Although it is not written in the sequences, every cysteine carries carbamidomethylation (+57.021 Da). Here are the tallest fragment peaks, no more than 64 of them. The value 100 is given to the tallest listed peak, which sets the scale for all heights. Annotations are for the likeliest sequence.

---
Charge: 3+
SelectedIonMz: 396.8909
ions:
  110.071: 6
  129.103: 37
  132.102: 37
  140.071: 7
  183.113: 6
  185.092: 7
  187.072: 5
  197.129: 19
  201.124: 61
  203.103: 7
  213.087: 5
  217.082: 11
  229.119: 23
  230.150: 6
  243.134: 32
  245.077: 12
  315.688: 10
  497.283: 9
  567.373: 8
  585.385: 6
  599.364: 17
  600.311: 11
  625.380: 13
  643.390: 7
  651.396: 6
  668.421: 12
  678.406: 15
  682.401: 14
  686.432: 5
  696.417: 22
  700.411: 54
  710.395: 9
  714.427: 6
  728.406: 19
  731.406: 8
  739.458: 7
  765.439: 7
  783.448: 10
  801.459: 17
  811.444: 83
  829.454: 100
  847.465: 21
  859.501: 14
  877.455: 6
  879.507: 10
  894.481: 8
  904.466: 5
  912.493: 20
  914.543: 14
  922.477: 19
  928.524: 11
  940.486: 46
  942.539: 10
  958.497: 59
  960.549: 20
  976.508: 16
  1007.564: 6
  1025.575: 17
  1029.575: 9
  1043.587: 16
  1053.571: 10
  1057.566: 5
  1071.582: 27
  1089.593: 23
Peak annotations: y1 132.102, a2 201.124, b2 229.119, y2-H2O 243.134, y6 731.406, y7 859.501, b8 928.524, y8-H2O 942.539, y8 960.549, a9 1029.575, b9 1057.566, y9-H2O 1071.582, y9 1089.593
Best hit: VETKRKADEL
Match confidence: 99%
Close rivals: none close
Mods: none
Molecular formula: C50H89N15O18
Monoisotopic mass: 1187.6510 Da
Mass error: -0.1 ppm
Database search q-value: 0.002
Source protein: RNA helicase (ddx-17, Q9XUW5)
Location: 383-392
Neutral mass: 1187.651 Da

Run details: In terms of species, the sample is from Caenorhabditis elegans. Experimental condition: strain: syp-4::ha(ie29); gfp::cosa-1(meIs8); genotype: HA-tagged SYP-4, GFP-tagged COSA-1; material: meiotic nuclei from germline; time: young adult (48 hours after L1); medium: peptone-enriched nematode growth medium with E. coli OP50; treatment: bait: anti-HA antibody (SYP-4::HA); extract: anti-HA immunoprecipitation, in-gel digestion. The protease used was chymotrypsin.